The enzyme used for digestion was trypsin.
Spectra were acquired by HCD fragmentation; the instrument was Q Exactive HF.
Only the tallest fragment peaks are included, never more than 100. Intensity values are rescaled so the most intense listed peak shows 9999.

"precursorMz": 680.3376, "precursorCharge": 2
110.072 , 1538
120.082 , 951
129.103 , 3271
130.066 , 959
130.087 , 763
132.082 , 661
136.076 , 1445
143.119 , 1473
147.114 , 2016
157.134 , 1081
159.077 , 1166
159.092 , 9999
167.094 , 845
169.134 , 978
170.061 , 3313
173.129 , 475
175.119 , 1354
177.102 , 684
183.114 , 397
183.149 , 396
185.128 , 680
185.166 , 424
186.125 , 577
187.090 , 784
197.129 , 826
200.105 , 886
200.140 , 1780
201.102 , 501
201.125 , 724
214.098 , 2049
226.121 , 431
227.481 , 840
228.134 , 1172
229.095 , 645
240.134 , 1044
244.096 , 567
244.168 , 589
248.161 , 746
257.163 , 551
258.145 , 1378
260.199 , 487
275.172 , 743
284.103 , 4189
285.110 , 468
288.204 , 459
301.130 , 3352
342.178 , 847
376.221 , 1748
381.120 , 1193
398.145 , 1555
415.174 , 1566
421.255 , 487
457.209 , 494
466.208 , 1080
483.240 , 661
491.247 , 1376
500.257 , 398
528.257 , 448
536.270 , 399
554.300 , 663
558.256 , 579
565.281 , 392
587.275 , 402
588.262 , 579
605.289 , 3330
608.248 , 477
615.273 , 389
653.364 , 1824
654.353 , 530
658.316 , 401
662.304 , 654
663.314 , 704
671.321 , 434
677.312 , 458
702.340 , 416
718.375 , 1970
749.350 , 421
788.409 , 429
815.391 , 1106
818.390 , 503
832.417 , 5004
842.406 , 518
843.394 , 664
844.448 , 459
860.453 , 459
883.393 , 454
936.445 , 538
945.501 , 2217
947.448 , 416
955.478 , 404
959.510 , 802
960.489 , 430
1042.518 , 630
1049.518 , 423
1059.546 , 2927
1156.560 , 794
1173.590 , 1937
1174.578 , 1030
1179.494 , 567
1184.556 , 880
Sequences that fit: {"WNNININDTQK": "firm"}
Modifications: none
Elemental formula: C58H90N18O20
Calculated monoisotopic mass: 1358.6579 Da
Precursor mass error: +2.0 ppm
Bonds covered: 10 of 10
Measured neutral mass: 1358.661 Da
Assignments: 159.092 [W immonium], 832.417 [y7], 284.103 [b2-NH3], 301.130 [b2], 605.289 [y5], 129.103 [y1-H2O], 1059.546 [y9], 945.501 [y8], 147.114 [y1], 718.375 [y6], 1173.590 [y10], 200.140 [internal NI-CO], 376.221 [y3], 415.174 [b3], 398.145 [b3-NH3], 258.145 [y2-NH3], 491.247 [y4], 228.134 [internal NI], 815.391 [y7-NH3], 342.178 [internal NNI], 1156.560 [y10-NH3], 130.087 [y1-NH3], 275.172 [y2], 229.095 [internal NN], 1042.518 [y9-NH3], 588.262 [y5-NH3], 257.163 [y2-H2O], 457.209 [internal NIND], 528.257 [b4], 587.275 [y5-H2O]